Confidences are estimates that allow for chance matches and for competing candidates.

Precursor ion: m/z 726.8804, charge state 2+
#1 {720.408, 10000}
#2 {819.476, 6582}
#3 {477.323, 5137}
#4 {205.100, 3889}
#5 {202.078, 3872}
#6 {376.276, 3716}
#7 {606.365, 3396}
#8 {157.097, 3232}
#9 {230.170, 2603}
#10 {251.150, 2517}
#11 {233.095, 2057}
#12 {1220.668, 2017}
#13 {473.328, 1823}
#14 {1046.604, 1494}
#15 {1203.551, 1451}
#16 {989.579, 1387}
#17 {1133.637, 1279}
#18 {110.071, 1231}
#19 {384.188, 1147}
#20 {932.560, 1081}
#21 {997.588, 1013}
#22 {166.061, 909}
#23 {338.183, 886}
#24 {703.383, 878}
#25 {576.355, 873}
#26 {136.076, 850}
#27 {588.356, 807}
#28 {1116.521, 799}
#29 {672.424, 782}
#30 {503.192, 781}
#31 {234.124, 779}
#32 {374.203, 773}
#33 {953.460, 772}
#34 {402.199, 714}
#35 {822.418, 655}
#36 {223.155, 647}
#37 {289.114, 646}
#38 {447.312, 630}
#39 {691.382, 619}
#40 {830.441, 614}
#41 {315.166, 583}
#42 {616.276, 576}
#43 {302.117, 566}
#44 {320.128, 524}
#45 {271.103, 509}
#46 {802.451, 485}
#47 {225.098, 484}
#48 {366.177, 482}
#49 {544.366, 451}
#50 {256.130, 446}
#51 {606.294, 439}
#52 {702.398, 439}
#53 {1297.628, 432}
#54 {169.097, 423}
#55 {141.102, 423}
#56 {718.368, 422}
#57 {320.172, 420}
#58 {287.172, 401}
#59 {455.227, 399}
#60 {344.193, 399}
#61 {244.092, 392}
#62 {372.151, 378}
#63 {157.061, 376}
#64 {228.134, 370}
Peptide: TMSSGGLVNETK[+229.1629]
Estimated confidence: 99%
Modifications: a TMT 6/10/11-plex tag on K12
Theoretical neutral mass: 1451.7493 Da
Error: -2.1 ppm
Cleavages seen: 10 of 11
Residues whose order the peaks leave open: T1-M2
Assigned peaks: a2 at 205.100, GGL internal at 228.134, cleaved tag at 230.170, b2 at 233.095, NE internal at 244.092, SSGG internal at 289.114, b3-H2O at 302.117, SGGL internal at 315.166, b3 at 320.128, y1 at 376.276, y2 at 477.323, b6-H2O at 503.192, y3-H2O at 588.356, y3 at 606.365, b7-H2O at 616.276, y4-H2O at 702.398, y4-NH3 at 703.383, precursor-NH3^2+ at 718.368, y4 at 720.408, y5-NH3 at 802.451, y5 at 819.476, y6 at 932.560, y7 at 989.579, y8 at 1046.604, y9 at 1133.637, y10 at 1220.668

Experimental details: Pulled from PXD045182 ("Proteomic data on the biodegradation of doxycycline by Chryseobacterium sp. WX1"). The sample under study is from Chryseobacterium sp. P567. Conditions of this sample: strain: WX1; material: cells; time: 24 h; medium: doxycycline degradation medium. The protease used was trypsin. Acquired on Orbitrap Exploris 480 with HCD.